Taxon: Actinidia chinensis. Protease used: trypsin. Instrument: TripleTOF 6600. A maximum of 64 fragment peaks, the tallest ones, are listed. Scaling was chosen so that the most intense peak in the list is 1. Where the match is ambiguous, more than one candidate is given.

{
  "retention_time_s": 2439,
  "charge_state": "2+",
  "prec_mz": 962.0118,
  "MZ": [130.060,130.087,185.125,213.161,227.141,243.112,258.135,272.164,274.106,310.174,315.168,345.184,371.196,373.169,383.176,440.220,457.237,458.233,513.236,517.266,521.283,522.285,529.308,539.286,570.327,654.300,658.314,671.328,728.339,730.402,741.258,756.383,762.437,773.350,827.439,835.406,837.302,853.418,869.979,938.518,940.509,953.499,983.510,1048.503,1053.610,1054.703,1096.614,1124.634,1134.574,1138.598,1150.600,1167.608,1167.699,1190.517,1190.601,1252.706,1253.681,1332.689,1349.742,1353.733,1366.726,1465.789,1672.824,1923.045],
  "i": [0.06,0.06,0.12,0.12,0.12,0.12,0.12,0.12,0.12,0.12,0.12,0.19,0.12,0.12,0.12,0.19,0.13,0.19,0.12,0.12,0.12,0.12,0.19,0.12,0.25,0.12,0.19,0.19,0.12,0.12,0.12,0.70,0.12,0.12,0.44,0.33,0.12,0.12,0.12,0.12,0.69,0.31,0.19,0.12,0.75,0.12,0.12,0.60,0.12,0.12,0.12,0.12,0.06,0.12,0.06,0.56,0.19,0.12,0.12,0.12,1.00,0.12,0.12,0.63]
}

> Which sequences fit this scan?
LASEGVNQALLAGELFYK
Confidence: firm

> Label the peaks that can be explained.
m/z 1366.726: y12
m/z 1053.610: y9
m/z 756.383: y6
m/z 940.509: y8
m/z 1124.634: y10
m/z 1252.706: y11
m/z 827.439: y7
m/z 953.499: p-NH3^2+
m/z 570.327: y4
m/z 440.220: b5-H2O
m/z 458.233: b5
m/z 671.328: b7
m/z 983.510: b10
m/z 457.237: y3
m/z 185.125: b2
m/z 272.164: b3
m/z 310.174: y2
m/z 373.169: internal-SEGV
m/z 539.286: b6-H2O
m/z 654.300: b7-NH3
m/z 853.418: b9-NH3
m/z 1096.614: b11
m/z 1150.600: b12-NH3
m/z 1465.789: y13
m/z 130.087: y1-NH3

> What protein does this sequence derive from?
Metal-independent phosphoserine phosphatase (CEY00_Acc07210, A0A2R6RNG5), residues 41 to 58.

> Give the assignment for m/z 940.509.
m/z 940.509 corresponds to y8, i.e. the last 8 residues (LAGELFYK), charge 1+.

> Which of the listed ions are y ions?
y2, y3, y4, y6, y7, y8, y9, y10, y11, y12 and y13.